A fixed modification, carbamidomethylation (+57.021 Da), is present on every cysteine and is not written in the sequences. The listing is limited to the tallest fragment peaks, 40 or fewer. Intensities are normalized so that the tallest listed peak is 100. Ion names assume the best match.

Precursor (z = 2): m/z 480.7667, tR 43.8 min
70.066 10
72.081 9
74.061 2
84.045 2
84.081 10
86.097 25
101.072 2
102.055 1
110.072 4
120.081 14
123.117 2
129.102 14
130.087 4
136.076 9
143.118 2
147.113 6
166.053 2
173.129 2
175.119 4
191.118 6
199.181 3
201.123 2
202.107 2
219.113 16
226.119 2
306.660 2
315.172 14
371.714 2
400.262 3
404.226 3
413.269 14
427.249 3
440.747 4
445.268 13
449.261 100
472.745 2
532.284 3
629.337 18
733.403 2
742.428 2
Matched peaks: y1 (175.119); y4 (404.226); y5 (532.284); y6 (629.337); y6^2 (315.172); y7 (742.428); y7^2 (371.714); b2 (219.113); y6-NH3^2 (306.660); a2 (191.118); immonium P (70.066); immonium T (74.061); immonium Q-NH3 (84.045); immonium L/I (86.097); immonium Q (101.072); immonium F (120.081)
Best hit: FALPQGATR (99%)
Modifications: none; Theoretical neutral mass: 959.5189 Da; Precursor mass error: -0.0 ppm; Matched intensity: 37%; Bonds covered: 5 of 8; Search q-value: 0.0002; From protein: SHSP domain-containing protein (Esi_0255_0014, D7FTP7); Residues: 342-350; Species: Ectocarpus siliculosus; Measured neutral mass: 959.519 Da; Residues whose order the peaks leave open: F1-A2, G6-T8

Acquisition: Origin (species): Ectocarpus siliculosus. Sample details: strain: Ec32; material: histones from isolated nuclei; extract: acid-extracted histones, SDS-PAGE gel band, protease digest. Proteolysis: trypsin. The instrument in this experiment was Q Exactive HF-X; ions were fragmented by HCD.